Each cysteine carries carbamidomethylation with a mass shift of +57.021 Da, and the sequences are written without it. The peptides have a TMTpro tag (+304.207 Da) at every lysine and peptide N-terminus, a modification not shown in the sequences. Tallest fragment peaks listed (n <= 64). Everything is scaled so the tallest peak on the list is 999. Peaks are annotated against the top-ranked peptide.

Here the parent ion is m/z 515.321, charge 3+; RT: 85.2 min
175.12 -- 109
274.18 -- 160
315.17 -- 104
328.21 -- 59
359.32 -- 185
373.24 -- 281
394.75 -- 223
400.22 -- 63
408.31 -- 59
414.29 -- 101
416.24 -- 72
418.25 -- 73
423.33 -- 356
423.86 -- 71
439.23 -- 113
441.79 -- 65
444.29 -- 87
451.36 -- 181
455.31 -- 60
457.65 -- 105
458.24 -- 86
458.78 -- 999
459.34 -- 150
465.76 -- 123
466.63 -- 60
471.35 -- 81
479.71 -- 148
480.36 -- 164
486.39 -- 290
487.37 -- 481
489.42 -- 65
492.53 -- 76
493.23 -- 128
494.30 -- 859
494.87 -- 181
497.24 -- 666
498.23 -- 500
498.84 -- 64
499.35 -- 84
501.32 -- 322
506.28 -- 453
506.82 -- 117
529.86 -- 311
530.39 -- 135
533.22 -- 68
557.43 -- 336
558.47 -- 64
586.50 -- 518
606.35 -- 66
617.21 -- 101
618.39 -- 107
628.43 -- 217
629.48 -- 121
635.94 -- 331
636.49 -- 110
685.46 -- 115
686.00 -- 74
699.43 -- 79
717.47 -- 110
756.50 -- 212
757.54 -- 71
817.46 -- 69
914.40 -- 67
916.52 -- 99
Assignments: 175.12 [y1], 274.18 [y2], 373.24 [y3], 486.39 [y4], 557.43 [y5], 628.43 [y6], 315.17 [y6²⁺], 756.50 [y8], 618.39 [b3], 717.47 [b4], 423.33 [b6²⁺], 916.52 [b7], 458.78 [b7²⁺], 494.30 [b8²⁺], 529.86 [b9²⁺], 586.50 [b10²⁺], 635.94 [b11²⁺], 685.46 [b12²⁺], 414.29 [y9²⁺ or b6-H2O²⁺], 558.47 [y5 iso1], 757.54 [y8 iso1]
Top candidate: ELAVAGAAALVVR
How sure: 0.90
Close rivals: n/a
Calculated mass: 1542.9418 Da; Observed mass: 1542.941 Da; Residues the ladder does not order: E1-A3

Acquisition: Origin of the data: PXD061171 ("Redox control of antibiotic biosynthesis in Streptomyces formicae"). The sample material stems from Streptomyces formicae. Sample conditions: material: whole-cell biomass; medium: SFM agar; time: 5 days growth. Proteins were cut into peptides with trypsin. Spectra were recorded on Orbitrap Eclipse using CID fragmentation. Fragments were measured at unit resolution, so match them within 0.5 m/z.